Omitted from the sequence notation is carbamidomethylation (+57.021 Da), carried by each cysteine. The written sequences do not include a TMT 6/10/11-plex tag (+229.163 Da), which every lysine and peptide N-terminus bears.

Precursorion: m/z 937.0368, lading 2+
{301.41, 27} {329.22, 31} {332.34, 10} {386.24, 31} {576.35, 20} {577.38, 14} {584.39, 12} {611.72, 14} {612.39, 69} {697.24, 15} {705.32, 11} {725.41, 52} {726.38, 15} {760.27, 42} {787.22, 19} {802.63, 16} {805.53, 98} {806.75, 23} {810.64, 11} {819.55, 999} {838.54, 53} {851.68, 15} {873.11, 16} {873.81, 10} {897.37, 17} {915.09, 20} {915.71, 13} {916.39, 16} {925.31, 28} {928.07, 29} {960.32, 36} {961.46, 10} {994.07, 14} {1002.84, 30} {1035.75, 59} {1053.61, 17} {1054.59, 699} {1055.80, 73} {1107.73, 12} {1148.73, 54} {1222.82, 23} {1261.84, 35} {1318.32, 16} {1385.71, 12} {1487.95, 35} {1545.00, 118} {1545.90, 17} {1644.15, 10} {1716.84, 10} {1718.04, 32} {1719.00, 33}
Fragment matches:
819.55,y7
1035.75,y9 +TD
1148.73,y10 +I
1261.84,y11 +I
1487.95,y13 +PE
1545.00,y14 +G
329.22,b1 +V
386.24,b2 +G
612.39,b4 +PE
725.41,b5 +I
838.54,b6 +I
1054.59,b8 +TD
1222.82,b10 +PA
301.41,a1
928.07,precursor-H2O++
726.38,b5 13C
1545.90,y14 13C
Best match: VGPEIITDPAYLVTR
Match confidence: very strong, 99%
PTMs: only the fixed ones; Molecular formula: C83[13C]4H142N19[15N]O25; Matched intensity: 76%; Bonds covered: 7 of 14; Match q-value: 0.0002; Source protein: U3 small nucleolar ribonucleoprotein IMP3 (PAPYR_6780, A0ABQ8UEH6); Position in protein: 137-151; Measured neutral mass: 1872.059 Da; Stretches of unproven order: P3-E4, T7-D8, P9-A10, Y11-R15

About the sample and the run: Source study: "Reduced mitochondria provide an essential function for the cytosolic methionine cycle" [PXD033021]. Organism(s): Paratrimastix pyriformis. Experimental condition: material: cells; tmt channels: differential centrifugation subcellular fractions (LOPIT). Proteolytic enzyme: trypsin. MS/MS on Orbitrap Fusion, fragmentation by CID. MS2 resolution: low (0.5 m/z tolerance).